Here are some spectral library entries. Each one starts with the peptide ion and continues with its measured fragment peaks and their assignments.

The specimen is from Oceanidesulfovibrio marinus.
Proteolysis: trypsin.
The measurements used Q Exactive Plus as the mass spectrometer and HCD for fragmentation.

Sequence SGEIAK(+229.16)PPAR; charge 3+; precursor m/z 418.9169
101.071 72
102.055 84 E immonium
104.804 36
110.071 216
112.087 62 R-NH3 immonium
116.071 46
117.066 51 a2
145.061 135 b2
157.108 36 y1-H2O
158.092 146 y1-NH3
166.061 36
175.119 999 y1
187.071 37
207.124 283
221.942 78
221.955 46
230.170 263 whole tag
235.118 103
236.657 55
250.655 81
274.103 166 b3
301.207 106
328.152 58
328.653 58
329.238 43
343.208 46 y3
345.198 93
345.700 104
353.713 387
354.214 504
359.195 36
367.710 203
370.171 63
372.244 323
376.276 39
376.678 39
377.179 57
386.260 39
387.198 524
389.270 198
399.263 60 y5^2
400.983 151
402.556 36
409.242 36
423.234 39 y4-NH3
429.302 95
434.781 208 y6^2
440.261 330 y4
472.307 90
483.275 90
491.323 145 y7^2
500.302 684
518.238 330
542.385 45 int. IAK(+229.16)
555.844 52 y8^2
584.357 42 y9^2
655.298 79
656.300 99
677.366 39
679.371 46
680.374 54
702.399 39
752.351 62
753.355 100
Match confidence: almost certain

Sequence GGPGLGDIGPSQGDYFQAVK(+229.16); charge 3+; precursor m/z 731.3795
101.071 103 Q immonium
110.072 94
120.081 691 F immonium
136.076 606 Y immonium
155.081 70 int. GP
165.102 68
172.108 109 int. QA-CO
175.119 70
200.103 35 int. QA
212.103 35 b3
230.170 196 whole tag
248.180 83
254.149 32
269.124 86 b4
274.187 308
276.134 150 int. FQ
283.143 65 int. YF-CO
311.138 32 int. YF
328.718 186
336.118 35 int. GDY
337.186 38
343.254 32
354.213 138 a5
369.703 52
370.172 32 int. GPSQ
375.272 37
376.275 999 y1
382.208 147 b5
394.208 36
439.230 32 b6
440.213 74 int. PGLGD
474.340 36
475.343 810 y2
485.198 69 int. PSQGD
508.253 44
536.245 86 b7-H2O
542.220 84
545.377 38
546.381 847 y3
554.257 53 b7
571.365 40
628.409 84
632.397 134
633.414 38
639.345 43 a8
649.330 109 b8-H2O
656.430 40 y4-H2O
657.418 128 y4-NH3
667.340 132 b8
670.389 53
674.439 323 y4
703.404 54
705.283 40
706.349 68 b9-H2O
724.363 56 b9
762.960 128
770.461 52
819.503 33
821.508 112 y5
869.528 50
961.061 209
1018.607 36
1208.552 108 b14
1371.611 49 b15
Match confidence: almost certain

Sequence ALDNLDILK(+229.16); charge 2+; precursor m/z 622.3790
110.071 39
120.081 54
136.076 102
141.066 43
156.077 30
157.133 221 a2
159.091 29
176.160 21
185.128 171 b2
200.139 38 int. NL-CO
201.123 25 int. LD-CO
202.082 32 int. DN-CO
220.970 32
225.196 34
228.134 61 int. NL
229.118 41 int. LD
230.077 143 int. DN
230.170 299 whole tag
248.180 99
253.191 35
298.139 34
300.155 91 b3
301.689 38
326.134 22
343.161 123 int. LDN
343.254 23
345.196 313
368.217 23
369.176 97
375.271 27
376.275 616 y1
397.171 76 b4-NH3
414.197 104 b4
433.244 155
441.160 45
458.188 46 int. DNLD
459.239 267
473.328 35
482.260 89
488.356 27
489.359 595 y2
499.286 37 a5
505.318 25
506.778 30
507.316 129
510.255 44 b5-NH3
512.198 23
527.282 65 b5
557.301 23
566.307 50
571.272 22
590.347 22
594.308 999
602.372 46
602.443 294 y3
625.281 49 b6-NH3
642.307 26 b6
716.468 21
717.470 492 y4
744.369 20
783.422 29
830.556 72 y5
944.595 31 y6
1059.628 39 y7
Match confidence: almost certain

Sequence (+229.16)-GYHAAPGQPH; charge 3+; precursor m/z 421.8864
101.071 49 Q immonium
110.071 734 H immonium
115.087 37
120.081 65
136.076 41 Y immonium
155.081 30 int. PG
156.076 307 y1
158.092 48
163.086 40
172.108 72
174.055 99
175.119 139
191.084 46
207.124 44
220.330 93
230.170 105 whole tag
235.119 282 y2-H2O
248.180 142
250.082 31
253.129 613 y2
255.144 33
268.134 144 y5^2
280.163 616
283.139 154 int. PGQ
287.191 62 b1
293.098 71
293.659 46
293.961 28
294.160 999 b3^2
315.681 63
329.678 383 b4^2
335.215 26
335.717 41
343.848 63
354.177 41 int. APGQ
364.160 46 y3-NH3
365.198 149 b5^2
367.715 51
372.200 45
376.258 107
376.277 86
380.192 42 int. PGQP
388.257 43
389.213 45
389.259 115
389.724 125
403.905 29
428.234 28
438.210 50 y4
439.848 29
442.235 27 b7^2
450.254 386 b2
450.748 28
475.343 34
504.334 57
506.264 33 b8^2
535.262 209 y5
559.318 31 a3
587.313 158 b3
587.370 34
606.302 31 y6
651.368 28
658.351 87 b4
729.385 88 b5
Match confidence: almost certain

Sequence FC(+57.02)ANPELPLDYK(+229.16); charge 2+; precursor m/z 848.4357
120.081 266 F immonium
133.043 38 C(cam) immonium
136.076 42 Y immonium
165.102 268
175.119 50
191.118 30
199.107 43 int. PE-CO
212.103 79 int. NP
217.097 142
227.102 275 int. PE
230.170 187 whole tag
232.075 58 int. C(+57.02)A
248.180 30
279.097 40 int. DY
280.111 73 a2
283.103 58
288.134 204
291.079 70
308.106 436 b2
340.186 185 int. PEL
341.145 56 int. NPE
343.254 28
346.117 116 int. C(+57.02)AN
359.212 56
360.100 29
376.275 200 y1
379.143 155 b3
395.156 24
412.182 32 int. ANPE
432.755 61
448.164 99
454.229 27 int. NPEL
458.280 35
465.191 49 a4
472.296 66
476.160 35 b4-NH3
489.296 30 y6^2
493.186 121 b4
539.338 463 y2
561.247 26
571.365 48
573.212 26 b5-NH3
586.293 134
586.340 121
602.344 40 y8^2
654.365 124 y3
665.346 83 int. PELPLD
676.386 26
699.423 25
702.254 65 b6-NH3
719.278 29 b6
747.373 25
750.436 30
767.448 44 y4
778.430 149
816.449 31
831.445 33
832.366 38 b7
864.502 999 y5
977.587 135 y6
1106.631 29 y7
1110.567 46
1203.681 308 y8
1388.761 25 y10
Match confidence: almost certain